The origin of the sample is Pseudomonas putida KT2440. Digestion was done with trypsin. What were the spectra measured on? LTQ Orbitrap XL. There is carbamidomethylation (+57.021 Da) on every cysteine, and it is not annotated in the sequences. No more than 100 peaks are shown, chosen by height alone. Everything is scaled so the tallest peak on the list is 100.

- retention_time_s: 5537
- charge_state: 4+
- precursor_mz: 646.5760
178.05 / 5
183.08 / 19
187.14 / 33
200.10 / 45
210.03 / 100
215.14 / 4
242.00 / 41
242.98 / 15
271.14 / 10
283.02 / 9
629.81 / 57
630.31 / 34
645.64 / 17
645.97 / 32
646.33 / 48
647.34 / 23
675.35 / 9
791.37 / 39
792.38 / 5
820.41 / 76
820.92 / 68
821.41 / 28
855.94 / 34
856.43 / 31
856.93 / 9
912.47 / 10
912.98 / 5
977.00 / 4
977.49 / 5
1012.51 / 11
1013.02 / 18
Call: AQAAAFAEIAPGKHWNHAHEATVR
Match probability: 0.90
Molecular formula: C115H171N37O32
Theoretical neutral mass: 2582.2891 Da
Error: -5.5 ppm
Matched intensity: 41%
Bond coverage: 7 of 23
Protein: Xaa-Pro aminopeptidase (pepP, Q88CI1)
Protein positions: 296-319
Organism: Pseudomonas putida
Stretches of unproven order: A1-Q2, A4-F6, P11-R24
Labelled peaks: b2-NH3 (183.08) | b2 (200.10) | b3 (271.14) | y18+++ (675.35) | y14++ (820.41) | y14++ iso1 (820.92) | y15++ (855.94) | y15++ iso1 (856.43) | y15++ iso2 (856.93) | y16++ (912.47) | y17++ (977.00) | y17++ iso1 (977.49) | y18++ (1012.51) | y18++ iso1 (1013.02)